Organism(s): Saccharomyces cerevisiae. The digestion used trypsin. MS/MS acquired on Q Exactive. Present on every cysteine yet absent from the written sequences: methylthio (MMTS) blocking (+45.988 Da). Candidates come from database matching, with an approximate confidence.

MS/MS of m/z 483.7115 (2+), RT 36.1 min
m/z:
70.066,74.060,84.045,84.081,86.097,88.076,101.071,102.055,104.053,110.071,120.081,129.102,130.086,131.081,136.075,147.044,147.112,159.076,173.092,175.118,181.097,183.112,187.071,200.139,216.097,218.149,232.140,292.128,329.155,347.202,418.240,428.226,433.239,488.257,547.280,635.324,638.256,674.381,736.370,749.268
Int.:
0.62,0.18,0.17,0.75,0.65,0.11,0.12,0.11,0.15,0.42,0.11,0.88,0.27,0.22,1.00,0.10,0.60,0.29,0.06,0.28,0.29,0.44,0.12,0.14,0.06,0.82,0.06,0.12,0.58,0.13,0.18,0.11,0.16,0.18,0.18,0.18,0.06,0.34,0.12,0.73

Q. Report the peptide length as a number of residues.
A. A total of 9 residues.

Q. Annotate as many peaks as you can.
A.
immonium K-NH3 84.081
y1-H2O 129.102
y1-NH3 130.086
y1 147.112
y2-H2O 200.139
y2 218.149
b3 329.155
b4 428.226
y6 638.256
b7 749.268

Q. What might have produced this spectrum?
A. RGN(deam)VCGDAK
Confidence in the match: very high

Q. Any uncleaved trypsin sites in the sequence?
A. Missed cleavages: 1; C-terminal to R1.